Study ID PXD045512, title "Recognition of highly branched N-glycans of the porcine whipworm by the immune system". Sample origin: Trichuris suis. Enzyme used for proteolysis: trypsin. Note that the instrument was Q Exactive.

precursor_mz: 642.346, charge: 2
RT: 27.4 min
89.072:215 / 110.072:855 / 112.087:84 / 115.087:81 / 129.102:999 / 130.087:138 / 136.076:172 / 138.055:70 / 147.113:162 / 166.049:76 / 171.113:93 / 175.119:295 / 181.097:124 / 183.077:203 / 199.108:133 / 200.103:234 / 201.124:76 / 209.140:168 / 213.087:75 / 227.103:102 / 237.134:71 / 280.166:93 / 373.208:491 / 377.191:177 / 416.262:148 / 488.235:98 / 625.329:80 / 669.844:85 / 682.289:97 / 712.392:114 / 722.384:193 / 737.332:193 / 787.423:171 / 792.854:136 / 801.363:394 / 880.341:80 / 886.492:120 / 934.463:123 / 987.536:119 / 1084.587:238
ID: AQPTVSVIDPEK
Match confidence: confident, 99%
Calculated monoisotopic mass: 1282.6769 Da; Matched intensity: 39%; Bonds covered: 7 of 11; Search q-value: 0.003; Source protein: GDP-fucose protein O-fucosyltransferase 2 (M513_01397, A0A085MKI1); Residues: 28-39; Protein's organism: Trichuris suis; Peptide ends: one end was not made by the enzyme; Order taken from the database: A1-Q2, S6-I8, P10-E11
Annotation:
129.102,y1-H2O
130.087,y1-NH3
147.113,y1
183.077,b2-NH3
200.103,b2
373.208,y3
488.235,y4
787.423,y7
886.492,y8
987.536,y9
1084.587,y10